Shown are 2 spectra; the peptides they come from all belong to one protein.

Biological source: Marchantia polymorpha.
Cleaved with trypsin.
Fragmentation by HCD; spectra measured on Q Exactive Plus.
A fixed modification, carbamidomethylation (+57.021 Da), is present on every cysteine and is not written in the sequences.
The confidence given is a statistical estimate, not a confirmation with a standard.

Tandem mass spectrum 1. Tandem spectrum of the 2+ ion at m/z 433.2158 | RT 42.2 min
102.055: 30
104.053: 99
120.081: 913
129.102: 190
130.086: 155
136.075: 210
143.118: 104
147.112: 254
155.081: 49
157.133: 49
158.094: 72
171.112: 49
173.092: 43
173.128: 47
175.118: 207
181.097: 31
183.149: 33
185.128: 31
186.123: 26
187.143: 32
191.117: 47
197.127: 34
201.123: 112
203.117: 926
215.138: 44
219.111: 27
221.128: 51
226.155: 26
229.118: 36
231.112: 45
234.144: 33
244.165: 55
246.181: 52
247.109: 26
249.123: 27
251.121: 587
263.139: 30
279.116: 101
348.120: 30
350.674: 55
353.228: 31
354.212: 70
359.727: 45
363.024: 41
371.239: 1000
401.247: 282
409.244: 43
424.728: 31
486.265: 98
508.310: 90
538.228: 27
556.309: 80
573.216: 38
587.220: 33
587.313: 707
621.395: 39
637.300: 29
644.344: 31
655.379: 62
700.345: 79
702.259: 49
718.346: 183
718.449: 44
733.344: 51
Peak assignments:
* 104.053 = M immonium
* 120.081 = F immonium
* 158.094 = y_1-NH3
* 175.118 = y_1
* 197.127 = internal PV
* 251.121 = a_2
* 279.116 = b_2
* 348.120 = internal MTD
* 350.674 = y_6-H2O++
* 353.228 = y_3-H2O
* 354.212 = y_3-NH3
* 371.239 = y_3
* 486.265 = y_4
* 587.313 = y_5
* 700.345 = y_6-H2O
* 718.346 = y_6
Peptide call: FMTDPVR
Assignment confidence: 99%
Probable co-eluting peptide: M[Oxidation]PLVYVK, 2+, precursor 433.25. Ions: y_1 147.112, y_2 246.181, y_3 409.244, y_4 508.310, y_5 621.395, y_6 718.449

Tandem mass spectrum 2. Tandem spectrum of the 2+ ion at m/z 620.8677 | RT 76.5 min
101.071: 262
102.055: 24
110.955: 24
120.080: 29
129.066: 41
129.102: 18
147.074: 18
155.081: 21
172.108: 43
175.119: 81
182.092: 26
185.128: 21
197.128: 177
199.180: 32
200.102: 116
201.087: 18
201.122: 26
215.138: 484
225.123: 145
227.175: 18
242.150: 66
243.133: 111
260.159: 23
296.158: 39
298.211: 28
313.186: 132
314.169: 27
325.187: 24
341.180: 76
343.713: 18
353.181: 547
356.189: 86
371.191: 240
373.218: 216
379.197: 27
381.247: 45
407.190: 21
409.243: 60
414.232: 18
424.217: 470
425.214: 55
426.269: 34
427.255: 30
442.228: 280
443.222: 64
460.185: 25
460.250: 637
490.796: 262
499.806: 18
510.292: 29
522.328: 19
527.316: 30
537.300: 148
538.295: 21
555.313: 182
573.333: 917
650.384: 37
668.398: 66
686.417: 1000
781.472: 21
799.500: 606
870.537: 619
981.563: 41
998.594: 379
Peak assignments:
* 101.071 = Q immonium
* 102.055 = a_1
* 172.108 = internal QA-CO
* 175.119 = y_1
* 185.128 = internal AL
* 199.180 = internal LI-CO
* 200.102 = internal QA
* 201.122 = internal LS
* 215.138 = a_2
* 225.123 = b_2-H2O
* 227.175 = internal LI
* 242.150 = internal IQ
* 243.133 = b_2
* 298.211 = internal ALI
* 313.186 = internal IQA
* 343.713 = y_6++
* 353.181 = b_3-H2O
* 356.189 = y_3-NH3
* 371.191 = b_3
* 373.218 = y_3
* 414.232 = a_4
* 424.217 = b_4-H2O
* 426.269 = internal IQAL
* 427.255 = y_8-NH3++
* 442.228 = b_4
* 443.222 = y_4-NH3
* 460.250 = y_4
* 490.796 = y_9-H2O++
* 499.806 = y_9++
* 527.316 = a_5
* 537.300 = b_5-H2O
* 555.313 = b_5
* 573.333 = y_5
* 650.384 = b_6-H2O
* 668.398 = b_6
* 686.417 = y_6
* 781.472 = b_7
* 799.500 = y_7
* 870.537 = y_8
* 981.563 = y_9-NH3
* 998.594 = y_9
Peptide call: EIQALILSPTR
Assignment confidence: 99%

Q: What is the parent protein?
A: RNA helicase (Mp_4g09540, A0AAF6B849).

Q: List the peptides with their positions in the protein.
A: EIQALILSPTR (105-115), FMTDPVR (231-237).

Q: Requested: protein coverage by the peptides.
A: 4% of the sequence (18 out of 410 residues).